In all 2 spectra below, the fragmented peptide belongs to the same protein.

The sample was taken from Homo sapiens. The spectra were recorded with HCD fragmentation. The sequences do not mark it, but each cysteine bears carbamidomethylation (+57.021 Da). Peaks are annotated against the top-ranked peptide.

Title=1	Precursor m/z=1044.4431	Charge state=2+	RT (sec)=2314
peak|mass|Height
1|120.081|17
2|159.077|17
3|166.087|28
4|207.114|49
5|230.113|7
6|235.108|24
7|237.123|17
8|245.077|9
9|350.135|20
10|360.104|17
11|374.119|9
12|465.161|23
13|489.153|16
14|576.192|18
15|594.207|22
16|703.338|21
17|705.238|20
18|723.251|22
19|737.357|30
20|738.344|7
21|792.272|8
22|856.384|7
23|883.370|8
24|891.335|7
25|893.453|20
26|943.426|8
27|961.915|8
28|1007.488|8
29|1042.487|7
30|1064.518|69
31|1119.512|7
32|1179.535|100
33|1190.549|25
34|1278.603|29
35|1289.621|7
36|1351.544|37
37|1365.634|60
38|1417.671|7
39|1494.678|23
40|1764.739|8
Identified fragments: y12 (1179.535), y11 (1064.518), y14 (1365.634), a2 (207.114), b12 (1351.544), y8 (737.357), y13 (1278.603), y1 (166.087), b2 (235.108), y15 (1494.678), b4 (465.161), b6 (723.251), b5 (594.207), y9 (893.453), b6-18 (705.238), b3 (350.135), b5-18 (576.192), immonium F (120.081), internal DDE (360.104), y2 (237.123), internal SA (159.077), internal DEE (374.119), internal DE (245.077), b7-18 (792.272), b17 (1764.739), b19^2+ (961.915), y10 (1007.488), b8-18 (891.335), internal SAA (230.113)
Best candidate: SFDDEESVDGNRPSSAASAF (99%)

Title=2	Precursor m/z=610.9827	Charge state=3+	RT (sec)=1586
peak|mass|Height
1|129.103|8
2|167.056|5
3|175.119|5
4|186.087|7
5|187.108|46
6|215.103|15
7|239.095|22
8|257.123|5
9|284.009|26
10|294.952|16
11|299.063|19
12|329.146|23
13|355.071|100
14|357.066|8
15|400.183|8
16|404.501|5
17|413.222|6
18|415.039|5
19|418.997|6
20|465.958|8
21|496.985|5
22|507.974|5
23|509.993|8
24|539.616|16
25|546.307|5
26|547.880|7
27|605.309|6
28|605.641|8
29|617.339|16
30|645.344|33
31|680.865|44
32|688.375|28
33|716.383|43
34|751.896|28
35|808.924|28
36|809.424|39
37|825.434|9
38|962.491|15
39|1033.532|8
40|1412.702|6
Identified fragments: a2 (187.108), y14^2+ (680.865), y15^2+ (716.383), y17^2+ 13C (809.424), y13^2+ (645.344), y16^2+ (751.896), y7 (688.375), y17^2+ (808.924), b3 (329.146), y6 (617.339), y17^3+ (539.616), b2 (215.103), y9 (962.491), y8 (825.434), y10 (1033.532), parent-17^3+ 13C (605.641), b4 (400.183), internal NA (186.087), y8^2+ (413.222), parent-17^3+ (605.309), y5 (546.307), y1 (175.119), internal NAA (257.123)
Best candidate: DVNAAAGAKAHHAAGQSVR (99%)

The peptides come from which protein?
CLIP-associating protein 2 (CLASP2, O75122).

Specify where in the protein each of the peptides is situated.
SFDDEESVDGNRPSSAASAF (8-27), DVNAAAGAKAHHAAGQSVR (373-391).

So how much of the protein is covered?
Residue count: 39 covered of 1294 total (3%).